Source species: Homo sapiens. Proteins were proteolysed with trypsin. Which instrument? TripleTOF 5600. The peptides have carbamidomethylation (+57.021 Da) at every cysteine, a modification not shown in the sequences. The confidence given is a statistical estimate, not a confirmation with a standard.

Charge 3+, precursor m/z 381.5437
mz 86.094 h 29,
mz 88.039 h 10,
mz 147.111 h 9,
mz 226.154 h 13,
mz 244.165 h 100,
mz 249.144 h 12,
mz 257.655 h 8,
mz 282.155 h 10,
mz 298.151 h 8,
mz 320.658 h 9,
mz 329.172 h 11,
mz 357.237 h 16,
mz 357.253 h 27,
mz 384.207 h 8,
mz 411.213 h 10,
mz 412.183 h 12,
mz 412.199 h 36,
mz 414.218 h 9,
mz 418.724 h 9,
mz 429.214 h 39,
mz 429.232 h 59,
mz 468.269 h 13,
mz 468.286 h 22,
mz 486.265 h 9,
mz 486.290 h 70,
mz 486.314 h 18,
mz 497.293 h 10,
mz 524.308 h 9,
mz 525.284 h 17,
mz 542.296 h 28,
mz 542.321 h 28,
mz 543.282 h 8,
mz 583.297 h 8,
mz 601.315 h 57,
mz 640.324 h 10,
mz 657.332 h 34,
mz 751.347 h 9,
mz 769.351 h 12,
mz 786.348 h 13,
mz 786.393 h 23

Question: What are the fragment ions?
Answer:
ion	m/z
y(1) +K	147.111
y(2) +P	244.165
y(3) +L	357.253
y(4) +E	486.290
y(5) +D	601.315
b(3) +KWN	429.232
b(5) +LD	657.332
b(5)^2+	329.172
b(6) +E	786.393
y(2)-18	226.154
y(4)-18	468.286
b(2)-17	298.151
b(3)-18	411.213
b(3)-17	412.199
b(4)-18	524.308
b(4)-17	525.284
b(5)-17^2+	320.658
b(6)-17	769.351
imm. L/I	86.094
imm. D	88.039

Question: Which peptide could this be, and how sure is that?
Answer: {"KWNLDELPK": 0.99}

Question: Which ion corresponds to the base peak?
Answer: The ion at m/z 244.165 is y(2), corresponding to the last 2 residues (PK), charge 1+.

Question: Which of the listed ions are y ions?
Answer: y1, y2, y3, y4 and y5.

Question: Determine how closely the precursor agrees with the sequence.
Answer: The mass error is -3.4 ppm, as the calculated m/z is 381.5450.

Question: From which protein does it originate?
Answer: Probable ATP-dependent RNA helicase DDX5 (DDX5, P17844), residues 45 to 53.